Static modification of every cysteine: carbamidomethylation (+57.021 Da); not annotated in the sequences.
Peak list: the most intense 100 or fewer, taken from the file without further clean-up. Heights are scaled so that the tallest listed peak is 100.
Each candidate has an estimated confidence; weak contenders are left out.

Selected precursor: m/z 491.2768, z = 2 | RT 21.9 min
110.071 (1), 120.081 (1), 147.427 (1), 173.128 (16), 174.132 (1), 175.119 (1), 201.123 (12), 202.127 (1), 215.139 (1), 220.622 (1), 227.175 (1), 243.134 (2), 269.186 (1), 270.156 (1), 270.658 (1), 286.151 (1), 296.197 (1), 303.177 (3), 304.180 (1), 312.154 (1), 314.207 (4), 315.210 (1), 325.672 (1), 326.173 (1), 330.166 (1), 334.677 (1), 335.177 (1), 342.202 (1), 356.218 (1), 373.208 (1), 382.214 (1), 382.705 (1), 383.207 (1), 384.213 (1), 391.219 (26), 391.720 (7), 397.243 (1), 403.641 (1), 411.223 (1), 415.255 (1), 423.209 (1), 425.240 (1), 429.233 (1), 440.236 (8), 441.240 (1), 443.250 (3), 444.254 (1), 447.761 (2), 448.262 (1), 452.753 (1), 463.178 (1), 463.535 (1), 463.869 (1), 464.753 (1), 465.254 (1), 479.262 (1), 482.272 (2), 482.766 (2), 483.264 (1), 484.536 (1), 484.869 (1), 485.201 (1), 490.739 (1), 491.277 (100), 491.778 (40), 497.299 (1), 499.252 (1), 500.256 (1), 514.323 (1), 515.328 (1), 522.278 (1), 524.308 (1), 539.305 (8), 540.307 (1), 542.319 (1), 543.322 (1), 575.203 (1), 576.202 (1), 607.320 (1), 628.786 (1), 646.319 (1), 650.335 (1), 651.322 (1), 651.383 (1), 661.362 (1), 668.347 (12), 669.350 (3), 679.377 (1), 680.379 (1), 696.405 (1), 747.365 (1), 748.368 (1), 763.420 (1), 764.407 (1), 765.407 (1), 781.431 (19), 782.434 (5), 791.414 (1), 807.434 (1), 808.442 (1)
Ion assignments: 175.119 y1, 303.177 y2, 440.236 y3, 539.305 y4, 270.156 y4++, 668.347 y5, 334.677 y5++, 781.431 y6, 391.219 y6++, 447.761 y7++, 201.123 b2, 314.207 b3, 443.250 b4, 542.319 b5, 679.377 b6, 807.434 b7, 286.151 y2-NH3, 423.209 y3-NH3, 522.278 y4-NH3, 650.335 y5-H2O, 651.322 y5-NH3, 325.672 y5-H2O++, 763.420 y6-H2O, 764.407 y6-NH3, 382.214 y6-H2O++, 382.705 y6-NH3++, 296.197 b3-H2O, 425.240 b4-H2O, 524.308 b5-H2O, 661.362 b6-H2O, 173.128 a2, 415.255 a4, 514.323 a5, 651.383 a6, 482.272 prec-H2O++, 482.766 prec-NH3++, 491.277 prec++, 215.139 int(LE-CO), 227.175 int(IL), 243.134 int(LE), 342.202 int(LEV), 356.218 int(ILE), 479.262 int(LEVH), 110.071 imm(H), 174.132 a2 isotope, 202.127 b2 isotope, 270.658 y4++ isotope, 304.180 y2 isotope, 315.210 b3 isotope, 326.173 y5-H2O++ isotope, 335.177 y5++ isotope, 383.207 y6-NH3++ isotope, 391.720 y6++ isotope, 441.240 y3 isotope, 444.254 b4 isotope, 448.262 y7++ isotope, 483.264 prec-NH3++ isotope, 491.778 prec++ isotope, 515.328 a5 isotope, 540.307 y4 isotope, 543.322 b5 isotope, 669.350 y5 isotope, 680.379 b6 isotope, 765.407 y6-NH3 isotope, 782.434 y6 isotope, 808.442 b7 isotope
Best candidate: SILEVHQR
Probability: 99%
Alternative assignments: none
Formula: C42H72N14O13 | Error: -1.3 ppm | Matched intensity: 98% | Cleavages seen: 7 of 7 | Order taken from the database: none

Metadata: Recorded for this sample: run type: standard. Fragmentation: HCD. Origin: chemical peptide synthesis.